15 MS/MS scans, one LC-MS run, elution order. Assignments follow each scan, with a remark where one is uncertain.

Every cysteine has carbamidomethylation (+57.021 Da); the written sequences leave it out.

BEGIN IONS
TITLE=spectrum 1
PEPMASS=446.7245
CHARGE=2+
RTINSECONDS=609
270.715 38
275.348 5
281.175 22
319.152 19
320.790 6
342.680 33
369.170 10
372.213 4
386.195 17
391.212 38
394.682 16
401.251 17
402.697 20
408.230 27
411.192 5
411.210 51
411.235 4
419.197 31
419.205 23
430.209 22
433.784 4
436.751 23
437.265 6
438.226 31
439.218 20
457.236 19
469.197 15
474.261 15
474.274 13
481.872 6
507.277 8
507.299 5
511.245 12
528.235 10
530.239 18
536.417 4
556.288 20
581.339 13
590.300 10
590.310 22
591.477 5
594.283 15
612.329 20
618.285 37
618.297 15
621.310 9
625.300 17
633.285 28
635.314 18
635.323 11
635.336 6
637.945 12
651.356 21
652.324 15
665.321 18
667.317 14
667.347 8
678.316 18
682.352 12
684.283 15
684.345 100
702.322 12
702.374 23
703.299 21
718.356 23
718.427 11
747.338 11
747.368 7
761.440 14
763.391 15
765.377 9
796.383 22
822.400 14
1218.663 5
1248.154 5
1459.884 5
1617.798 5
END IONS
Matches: unidentified
Neutral mass: 891.434 Da

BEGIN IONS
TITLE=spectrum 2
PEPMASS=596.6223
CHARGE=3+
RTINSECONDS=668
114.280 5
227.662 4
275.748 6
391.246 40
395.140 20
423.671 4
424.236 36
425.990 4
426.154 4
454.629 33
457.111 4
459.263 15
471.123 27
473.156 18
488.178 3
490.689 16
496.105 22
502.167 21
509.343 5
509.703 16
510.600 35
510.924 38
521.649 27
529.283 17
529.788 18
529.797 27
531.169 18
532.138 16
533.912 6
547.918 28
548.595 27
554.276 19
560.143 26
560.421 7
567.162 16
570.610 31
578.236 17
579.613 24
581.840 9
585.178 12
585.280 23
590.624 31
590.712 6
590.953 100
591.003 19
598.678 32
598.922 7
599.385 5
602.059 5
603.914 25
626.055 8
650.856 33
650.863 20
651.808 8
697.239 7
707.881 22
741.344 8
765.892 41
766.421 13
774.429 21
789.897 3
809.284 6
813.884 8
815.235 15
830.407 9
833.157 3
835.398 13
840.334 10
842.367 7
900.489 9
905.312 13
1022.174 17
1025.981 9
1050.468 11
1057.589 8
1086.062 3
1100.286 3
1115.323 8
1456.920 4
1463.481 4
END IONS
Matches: not identified
Neutral mass: 1786.845 Da

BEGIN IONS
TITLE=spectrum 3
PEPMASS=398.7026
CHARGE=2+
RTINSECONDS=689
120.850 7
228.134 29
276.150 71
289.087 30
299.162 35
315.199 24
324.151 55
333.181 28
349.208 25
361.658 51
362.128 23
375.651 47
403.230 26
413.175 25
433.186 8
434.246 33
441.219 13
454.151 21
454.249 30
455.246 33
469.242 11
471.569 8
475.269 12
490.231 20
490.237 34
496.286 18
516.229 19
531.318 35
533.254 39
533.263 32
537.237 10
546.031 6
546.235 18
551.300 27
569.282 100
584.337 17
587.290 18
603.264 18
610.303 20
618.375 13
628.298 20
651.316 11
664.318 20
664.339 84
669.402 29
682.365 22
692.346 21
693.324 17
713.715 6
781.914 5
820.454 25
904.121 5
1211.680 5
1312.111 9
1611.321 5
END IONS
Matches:
#1 NLDAAHR, tentative
Neutral mass: 795.391 Da
Fragment matches: y4+ = 454.249 | y5+ +D = 569.282 | y6+ +L = 682.365 | b2+ +NL = 228.134

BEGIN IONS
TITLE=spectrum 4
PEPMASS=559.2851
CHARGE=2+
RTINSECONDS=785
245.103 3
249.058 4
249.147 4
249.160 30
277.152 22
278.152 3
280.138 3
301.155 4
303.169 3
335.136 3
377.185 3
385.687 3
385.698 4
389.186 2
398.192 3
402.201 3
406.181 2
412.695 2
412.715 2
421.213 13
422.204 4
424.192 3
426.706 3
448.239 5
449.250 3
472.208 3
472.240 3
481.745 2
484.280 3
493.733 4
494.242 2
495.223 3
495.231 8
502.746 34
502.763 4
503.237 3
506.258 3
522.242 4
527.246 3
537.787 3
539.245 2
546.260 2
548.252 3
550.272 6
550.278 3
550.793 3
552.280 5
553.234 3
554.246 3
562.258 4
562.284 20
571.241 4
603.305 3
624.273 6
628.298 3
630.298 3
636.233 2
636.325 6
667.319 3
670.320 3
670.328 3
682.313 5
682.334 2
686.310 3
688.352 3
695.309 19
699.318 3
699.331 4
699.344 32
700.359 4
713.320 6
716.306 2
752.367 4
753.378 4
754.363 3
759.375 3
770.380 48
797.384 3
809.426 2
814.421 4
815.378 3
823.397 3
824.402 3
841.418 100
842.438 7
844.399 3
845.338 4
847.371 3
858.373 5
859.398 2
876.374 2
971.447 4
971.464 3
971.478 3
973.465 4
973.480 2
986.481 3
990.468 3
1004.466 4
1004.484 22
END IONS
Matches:
#1 LYAAHNTAEK, firm
PTMs: none; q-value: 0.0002; Neutral mass: 1116.556 Da; Stretches of unproven order: T7-E9
Fragment matches: y4+ = 448.239 | y5+ +N = 562.284 | y6+ +H = 699.344 | y7+ +A = 770.380 | y7++ = 385.698 | y8+ +A = 841.418 | y8++ = 421.213 | y9+ +Y = 1004.484 | y9++ = 502.746 | b2+ +LY = 277.152 | b6+ = 670.328 | b9+ +TAE = 971.464 | y6-NH3+ = 682.313 | y7-H2O+ = 752.367 | y8-H2O+ = 823.397 | y8-NH3++ = 412.695 | y9-H2O+ = 986.481 | y9-H2O++ = 493.733 | b7-H2O+ = 753.378 | b7-NH3+ = 754.363 | b7-H2O++ = 377.185 | b8-H2O+ = 824.402 | a2+ = 249.160 | precursor-H2O++ = 550.278 | int. AHNT = 424.192

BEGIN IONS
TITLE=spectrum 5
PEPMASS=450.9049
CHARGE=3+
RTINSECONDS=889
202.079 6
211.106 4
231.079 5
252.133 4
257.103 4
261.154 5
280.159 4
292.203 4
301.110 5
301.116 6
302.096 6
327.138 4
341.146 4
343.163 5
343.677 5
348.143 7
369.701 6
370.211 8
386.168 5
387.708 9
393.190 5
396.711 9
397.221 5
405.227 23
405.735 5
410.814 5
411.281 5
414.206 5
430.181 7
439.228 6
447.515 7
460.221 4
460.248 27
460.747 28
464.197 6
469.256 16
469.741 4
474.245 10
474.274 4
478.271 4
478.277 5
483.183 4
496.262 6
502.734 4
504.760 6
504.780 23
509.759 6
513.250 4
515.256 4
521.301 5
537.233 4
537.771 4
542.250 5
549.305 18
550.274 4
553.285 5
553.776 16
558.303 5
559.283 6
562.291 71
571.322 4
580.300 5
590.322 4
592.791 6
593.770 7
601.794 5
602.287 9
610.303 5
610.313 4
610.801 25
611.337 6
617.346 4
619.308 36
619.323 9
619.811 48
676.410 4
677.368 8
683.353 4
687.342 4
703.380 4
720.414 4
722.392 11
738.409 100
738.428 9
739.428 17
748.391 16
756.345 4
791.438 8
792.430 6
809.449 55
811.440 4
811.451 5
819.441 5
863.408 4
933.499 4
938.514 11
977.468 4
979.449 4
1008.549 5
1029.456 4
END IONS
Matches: none found
Neutral mass: 1349.693 Da

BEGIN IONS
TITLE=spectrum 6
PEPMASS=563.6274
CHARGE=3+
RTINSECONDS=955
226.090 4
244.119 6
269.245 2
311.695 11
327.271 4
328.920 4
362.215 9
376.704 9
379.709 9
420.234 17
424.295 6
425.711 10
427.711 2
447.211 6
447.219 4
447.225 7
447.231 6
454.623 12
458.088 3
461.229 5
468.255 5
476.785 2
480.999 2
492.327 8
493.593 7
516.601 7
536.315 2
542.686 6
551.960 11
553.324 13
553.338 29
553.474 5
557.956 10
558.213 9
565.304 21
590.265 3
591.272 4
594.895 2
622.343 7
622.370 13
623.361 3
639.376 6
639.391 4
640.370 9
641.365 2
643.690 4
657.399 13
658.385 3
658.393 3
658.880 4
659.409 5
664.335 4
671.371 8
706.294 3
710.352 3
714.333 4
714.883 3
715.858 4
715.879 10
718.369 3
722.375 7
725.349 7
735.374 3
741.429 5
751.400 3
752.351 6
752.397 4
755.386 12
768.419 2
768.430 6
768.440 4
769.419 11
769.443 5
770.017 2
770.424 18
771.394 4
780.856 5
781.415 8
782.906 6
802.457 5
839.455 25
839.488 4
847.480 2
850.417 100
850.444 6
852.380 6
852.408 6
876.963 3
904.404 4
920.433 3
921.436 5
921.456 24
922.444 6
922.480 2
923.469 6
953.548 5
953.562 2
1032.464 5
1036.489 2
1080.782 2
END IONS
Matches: no confident match
Neutral mass: 1687.860 Da

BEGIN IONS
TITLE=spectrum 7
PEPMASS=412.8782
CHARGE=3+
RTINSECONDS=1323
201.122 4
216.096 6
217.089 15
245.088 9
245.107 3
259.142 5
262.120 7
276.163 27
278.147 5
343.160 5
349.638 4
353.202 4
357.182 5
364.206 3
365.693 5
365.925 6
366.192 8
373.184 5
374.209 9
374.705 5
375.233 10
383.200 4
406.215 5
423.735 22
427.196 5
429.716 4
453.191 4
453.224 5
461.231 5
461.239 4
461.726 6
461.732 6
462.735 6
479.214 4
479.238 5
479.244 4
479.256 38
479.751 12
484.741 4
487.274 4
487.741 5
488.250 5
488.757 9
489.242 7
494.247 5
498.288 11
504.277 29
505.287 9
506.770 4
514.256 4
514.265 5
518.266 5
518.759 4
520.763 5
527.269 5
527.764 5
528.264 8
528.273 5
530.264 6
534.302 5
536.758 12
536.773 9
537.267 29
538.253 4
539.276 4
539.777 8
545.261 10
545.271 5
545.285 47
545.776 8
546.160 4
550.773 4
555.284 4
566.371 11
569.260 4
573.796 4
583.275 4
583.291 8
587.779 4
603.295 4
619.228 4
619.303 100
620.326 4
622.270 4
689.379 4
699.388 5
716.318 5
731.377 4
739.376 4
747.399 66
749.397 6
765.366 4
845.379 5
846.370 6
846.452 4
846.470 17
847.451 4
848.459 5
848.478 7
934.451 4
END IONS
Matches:
#1 FNEVKDEVTR, firm
PTMs: none; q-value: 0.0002; Neutral mass: 1235.613 Da; Stretches of unproven order: T9-R10
Fragment matches: y2+ +TR = 276.163 | y3+ +V = 375.233 | y4+ +E = 504.277 | y5+ +D = 619.303 | y6+ +K = 747.399 | y6++ = 374.209 | y7+ +V = 846.470 | y7++ = 423.735 | y8++ +E = 488.250 | y9++ +N = 545.285 | b2+ +FN = 262.120 | y2-NH3+ = 259.142 | y6-NH3++ = 365.693 | y8-H2O++ = 479.256 | y8-NH3++ = 479.751 | y9-NH3++ = 536.773 | b2-NH3+ = 245.088 | b6-NH3+ = 716.318 | b7-NH3+ = 845.379 | int. VT = 201.122 | int. NEV = 343.160

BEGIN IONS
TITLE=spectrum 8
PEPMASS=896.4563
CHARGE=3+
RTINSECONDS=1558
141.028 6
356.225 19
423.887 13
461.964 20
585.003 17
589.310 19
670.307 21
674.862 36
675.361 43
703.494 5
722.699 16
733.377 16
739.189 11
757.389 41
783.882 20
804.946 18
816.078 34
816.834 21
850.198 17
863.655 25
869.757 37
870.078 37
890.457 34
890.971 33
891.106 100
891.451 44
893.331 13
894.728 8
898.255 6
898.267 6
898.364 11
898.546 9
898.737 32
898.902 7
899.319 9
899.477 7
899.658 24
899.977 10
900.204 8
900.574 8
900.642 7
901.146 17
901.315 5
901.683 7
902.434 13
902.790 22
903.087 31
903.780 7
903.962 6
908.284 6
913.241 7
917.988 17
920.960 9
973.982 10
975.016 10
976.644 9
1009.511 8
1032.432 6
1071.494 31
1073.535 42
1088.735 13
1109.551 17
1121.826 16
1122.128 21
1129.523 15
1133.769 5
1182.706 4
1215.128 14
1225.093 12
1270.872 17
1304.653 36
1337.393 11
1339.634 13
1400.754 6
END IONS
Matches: unidentified
Neutral mass: 2686.347 Da

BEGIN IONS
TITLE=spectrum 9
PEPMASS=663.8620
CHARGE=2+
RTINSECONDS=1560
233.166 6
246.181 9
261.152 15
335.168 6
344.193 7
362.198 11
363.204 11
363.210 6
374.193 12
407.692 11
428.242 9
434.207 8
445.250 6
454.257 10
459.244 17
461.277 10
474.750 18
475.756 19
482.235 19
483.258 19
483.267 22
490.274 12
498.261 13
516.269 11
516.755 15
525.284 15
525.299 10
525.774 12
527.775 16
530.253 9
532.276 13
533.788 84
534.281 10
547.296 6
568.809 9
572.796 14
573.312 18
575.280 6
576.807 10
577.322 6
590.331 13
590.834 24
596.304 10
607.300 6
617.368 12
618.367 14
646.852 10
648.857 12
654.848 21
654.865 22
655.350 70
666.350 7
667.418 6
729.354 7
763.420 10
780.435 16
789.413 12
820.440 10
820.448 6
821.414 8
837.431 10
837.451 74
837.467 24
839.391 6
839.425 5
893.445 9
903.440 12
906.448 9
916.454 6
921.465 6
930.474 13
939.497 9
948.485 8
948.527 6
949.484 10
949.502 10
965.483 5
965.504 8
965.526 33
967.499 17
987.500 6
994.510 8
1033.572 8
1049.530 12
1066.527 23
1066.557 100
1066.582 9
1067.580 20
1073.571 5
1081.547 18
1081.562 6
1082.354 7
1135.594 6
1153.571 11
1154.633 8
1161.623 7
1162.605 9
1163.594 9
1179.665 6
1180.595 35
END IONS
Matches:
#1 FLTQGYRQSVK, firm
PTMs: none; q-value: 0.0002; Neutral mass: 1325.709 Da; Stretches of unproven order: none
Fragment matches: y2+ +VK = 246.181 | y4+ +QS = 461.277 | y5+ +R = 617.368 | y6+ +Y = 780.435 | y7+ +G = 837.451 | y8+ +Q = 965.526 | y8++ = 483.258 | y9+ +T = 1066.557 | y9++ = 533.788 | y10+ +L = 1179.665 | y10++ = 590.331 | b4+ = 490.274 | b5+ +G = 547.296 | b8+ +YRQ = 994.510 | b9+ +S = 1081.547 | b10+ +V = 1180.595 | y6-NH3+ = 763.420 | y7-NH3+ = 820.440 | y8-NH3+ = 948.485 | y8-NH3++ = 474.750 | y9-NH3+ = 1049.530 | y10-H2O+ = 1161.623 | b3-H2O+ = 344.193 | b5-NH3+ = 530.253 | b9-H2O++ = 532.276 | b10-H2O+ = 1162.605 | b10-NH3+ = 1163.594 | a2+ = 233.166 | precursor-H2O++ = 654.848 | precursor-NH3++ = 655.350

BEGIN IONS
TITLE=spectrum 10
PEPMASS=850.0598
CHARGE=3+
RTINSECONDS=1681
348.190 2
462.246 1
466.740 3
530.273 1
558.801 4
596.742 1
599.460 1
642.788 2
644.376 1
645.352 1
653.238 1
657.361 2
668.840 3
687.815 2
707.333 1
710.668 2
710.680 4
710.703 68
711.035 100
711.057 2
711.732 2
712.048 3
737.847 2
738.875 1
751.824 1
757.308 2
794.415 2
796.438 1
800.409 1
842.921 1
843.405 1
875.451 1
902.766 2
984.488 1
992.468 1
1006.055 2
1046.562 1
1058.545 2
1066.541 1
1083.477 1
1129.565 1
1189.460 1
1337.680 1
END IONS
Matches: no reliable match
Neutral mass: 2547.158 Da

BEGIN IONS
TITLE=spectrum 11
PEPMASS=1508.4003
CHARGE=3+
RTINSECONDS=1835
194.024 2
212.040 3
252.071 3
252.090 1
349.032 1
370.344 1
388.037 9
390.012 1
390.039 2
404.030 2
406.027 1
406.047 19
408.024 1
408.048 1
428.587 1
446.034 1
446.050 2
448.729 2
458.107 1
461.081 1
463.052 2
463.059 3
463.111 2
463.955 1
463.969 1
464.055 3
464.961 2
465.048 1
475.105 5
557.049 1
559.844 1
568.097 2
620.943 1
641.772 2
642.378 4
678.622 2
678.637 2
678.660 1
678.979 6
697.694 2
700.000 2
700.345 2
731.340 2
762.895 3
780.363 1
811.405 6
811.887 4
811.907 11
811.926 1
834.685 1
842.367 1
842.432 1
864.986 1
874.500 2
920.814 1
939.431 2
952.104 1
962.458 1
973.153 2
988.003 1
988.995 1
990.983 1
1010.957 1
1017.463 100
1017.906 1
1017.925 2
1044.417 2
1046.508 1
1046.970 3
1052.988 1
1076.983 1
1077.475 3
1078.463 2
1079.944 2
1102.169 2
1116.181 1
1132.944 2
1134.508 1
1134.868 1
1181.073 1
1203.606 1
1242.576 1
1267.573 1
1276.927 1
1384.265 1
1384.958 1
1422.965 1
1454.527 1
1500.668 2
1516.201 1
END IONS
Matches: unassigned
Neutral mass: 4522.179 Da

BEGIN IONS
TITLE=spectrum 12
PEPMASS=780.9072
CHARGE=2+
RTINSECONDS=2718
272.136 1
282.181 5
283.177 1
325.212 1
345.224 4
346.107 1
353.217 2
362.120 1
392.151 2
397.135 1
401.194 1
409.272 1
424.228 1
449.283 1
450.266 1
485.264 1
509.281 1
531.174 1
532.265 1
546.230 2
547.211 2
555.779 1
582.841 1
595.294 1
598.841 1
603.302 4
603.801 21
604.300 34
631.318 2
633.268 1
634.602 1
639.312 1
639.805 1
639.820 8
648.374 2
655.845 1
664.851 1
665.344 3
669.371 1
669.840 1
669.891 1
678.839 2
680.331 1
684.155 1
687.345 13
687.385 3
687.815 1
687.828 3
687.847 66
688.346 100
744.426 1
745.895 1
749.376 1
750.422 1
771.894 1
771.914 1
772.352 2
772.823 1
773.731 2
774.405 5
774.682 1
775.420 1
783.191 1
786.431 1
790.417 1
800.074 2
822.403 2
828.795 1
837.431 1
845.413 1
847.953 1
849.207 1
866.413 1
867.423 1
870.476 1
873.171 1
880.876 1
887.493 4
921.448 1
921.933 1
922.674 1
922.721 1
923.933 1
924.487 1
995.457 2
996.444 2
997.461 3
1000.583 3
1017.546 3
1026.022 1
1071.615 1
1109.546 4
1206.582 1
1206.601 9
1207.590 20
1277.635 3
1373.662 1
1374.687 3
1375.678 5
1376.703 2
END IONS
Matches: unassigned
Neutral mass: 1559.800 Da

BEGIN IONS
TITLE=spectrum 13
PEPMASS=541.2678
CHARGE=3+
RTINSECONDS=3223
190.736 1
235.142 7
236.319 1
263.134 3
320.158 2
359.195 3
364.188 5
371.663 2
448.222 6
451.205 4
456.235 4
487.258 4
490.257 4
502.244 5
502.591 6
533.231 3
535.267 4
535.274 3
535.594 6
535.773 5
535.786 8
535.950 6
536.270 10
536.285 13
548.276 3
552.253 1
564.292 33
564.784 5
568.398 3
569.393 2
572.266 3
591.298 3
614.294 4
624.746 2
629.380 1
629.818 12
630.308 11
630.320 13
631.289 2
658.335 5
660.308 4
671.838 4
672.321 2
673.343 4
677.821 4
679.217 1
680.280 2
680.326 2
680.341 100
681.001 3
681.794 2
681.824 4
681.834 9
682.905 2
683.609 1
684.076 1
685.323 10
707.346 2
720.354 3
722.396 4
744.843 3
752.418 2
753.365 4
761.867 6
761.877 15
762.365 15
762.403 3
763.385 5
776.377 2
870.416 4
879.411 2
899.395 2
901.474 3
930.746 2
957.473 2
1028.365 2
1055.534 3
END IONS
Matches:
#1 VYTMGPPREELSSR, firm
PTMs: none; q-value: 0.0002; Neutral mass: 1620.782 Da; Stretches of unproven order: P7-R8, E10-R14
Fragment matches: y5+ = 591.298 | y6+ +E = 720.354 | y8++ +PR = 487.258 | y9++ +P = 535.786 | y10++ +G = 564.292 | y11++ +M = 629.818 | y12++ +T = 680.341 | y13++ +Y = 761.867 | b2+ +VY = 263.134 | b3+ +T = 364.188 | b5+ +MG = 552.253 | y13-NH3++ = 753.365 | b6-H2O+ = 631.289 | b10-NH3++ = 572.266 | b12-H2O++ = 671.838 | b12-NH3++ = 672.321 | a2+ = 235.142 | precursor-H2O+++ = 535.267 | precursor-NH3+++ = 535.594 | y11++ isotope = 630.320

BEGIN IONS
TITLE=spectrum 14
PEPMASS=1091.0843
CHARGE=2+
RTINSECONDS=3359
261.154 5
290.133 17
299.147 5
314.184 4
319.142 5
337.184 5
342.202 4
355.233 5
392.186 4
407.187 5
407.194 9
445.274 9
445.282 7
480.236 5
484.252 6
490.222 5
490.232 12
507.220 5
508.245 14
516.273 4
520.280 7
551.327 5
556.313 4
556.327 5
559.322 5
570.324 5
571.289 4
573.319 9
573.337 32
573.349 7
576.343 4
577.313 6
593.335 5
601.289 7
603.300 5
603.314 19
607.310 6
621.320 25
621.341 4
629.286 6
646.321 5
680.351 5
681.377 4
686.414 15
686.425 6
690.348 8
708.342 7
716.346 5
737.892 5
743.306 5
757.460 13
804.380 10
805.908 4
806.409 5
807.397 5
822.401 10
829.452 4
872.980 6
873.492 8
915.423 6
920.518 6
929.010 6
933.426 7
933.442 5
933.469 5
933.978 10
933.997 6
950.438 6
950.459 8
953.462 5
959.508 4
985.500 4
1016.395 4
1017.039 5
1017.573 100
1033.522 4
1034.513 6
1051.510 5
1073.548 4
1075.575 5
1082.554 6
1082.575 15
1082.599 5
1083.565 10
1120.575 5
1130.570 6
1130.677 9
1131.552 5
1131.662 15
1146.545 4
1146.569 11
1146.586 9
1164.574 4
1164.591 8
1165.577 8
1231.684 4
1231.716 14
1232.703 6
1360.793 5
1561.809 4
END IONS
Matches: no reliable match
Neutral mass: 2180.154 Da

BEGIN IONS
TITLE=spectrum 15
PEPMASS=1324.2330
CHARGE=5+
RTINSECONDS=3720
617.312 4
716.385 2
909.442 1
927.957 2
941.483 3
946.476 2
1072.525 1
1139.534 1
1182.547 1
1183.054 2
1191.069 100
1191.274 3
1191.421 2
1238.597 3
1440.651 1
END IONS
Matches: none found
Neutral mass: 6616.129 Da

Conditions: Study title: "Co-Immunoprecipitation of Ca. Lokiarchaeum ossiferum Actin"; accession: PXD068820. Taxonomy: Candidatus Lokiarchaeum ossiferum. Sample details: material: formaldehyde-crosslinked cell lysate; treatment: anti-Lokiactin antibody pull-down; extract: immunoprecipitation, on-bead digest. The protease used was trypsin. Spectra were acquired on timsTOF HT.